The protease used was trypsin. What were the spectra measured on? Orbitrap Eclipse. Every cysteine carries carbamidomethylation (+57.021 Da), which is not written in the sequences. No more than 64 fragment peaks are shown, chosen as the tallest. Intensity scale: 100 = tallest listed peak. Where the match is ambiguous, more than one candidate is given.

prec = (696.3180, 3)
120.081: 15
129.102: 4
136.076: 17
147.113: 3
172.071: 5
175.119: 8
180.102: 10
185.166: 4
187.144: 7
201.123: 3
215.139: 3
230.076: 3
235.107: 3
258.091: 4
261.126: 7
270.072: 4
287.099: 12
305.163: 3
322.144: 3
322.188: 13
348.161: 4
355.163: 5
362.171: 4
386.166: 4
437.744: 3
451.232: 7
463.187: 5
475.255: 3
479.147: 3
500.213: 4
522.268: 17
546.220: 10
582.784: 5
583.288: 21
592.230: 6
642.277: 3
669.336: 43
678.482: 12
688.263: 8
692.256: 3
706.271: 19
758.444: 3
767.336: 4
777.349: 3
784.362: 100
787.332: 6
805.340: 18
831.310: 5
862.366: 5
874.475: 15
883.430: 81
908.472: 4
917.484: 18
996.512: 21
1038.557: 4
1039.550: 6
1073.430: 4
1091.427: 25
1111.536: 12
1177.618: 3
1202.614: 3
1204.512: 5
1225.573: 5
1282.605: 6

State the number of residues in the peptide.
The peptide has 19 residues.

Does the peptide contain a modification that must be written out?
Yes (oxidation on M2).

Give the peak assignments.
{"Imm-F": 120.081, "GN internal": 172.071, "y1": 175.119, "ND internal": 230.076, "b2": 261.126, "GND internal": 287.099, "y2-NH3": 305.163, "y2": 322.188, "b3": 348.161, "VDF internal": 362.171, "VGND internal": 386.166, "y3": 451.232, "b4": 463.187, "LVDF internal": 475.255, "M(ox)SDE internal": 479.147, "y4": 522.268, "b5": 592.230, "b7-CH4SO": 642.277, "y5": 669.336, "b7-H2O": 688.263, "b7": 706.271, "y6-NH3": 767.336, "a8": 777.349, "y6": 784.362, "b8-H2O": 787.332, "b8": 805.340, "b9": 862.366, "y7": 883.430, "y8": 996.512, "b11-H2O": 1073.430, "b11": 1091.427, "y9": 1111.536, "b12": 1204.512, "y10": 1225.573, "y11": 1282.605}

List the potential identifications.
* IM(ox)SDEGGVGNDLVDFAEFR (near certain)

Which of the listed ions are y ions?
y1, y2, y3, y4, y5, y6, y7, y8, y9, y10 and y11.

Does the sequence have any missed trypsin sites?
No missed sites.

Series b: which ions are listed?
b2, b3, b4, b5, b7, b8, b9, b11 and b12.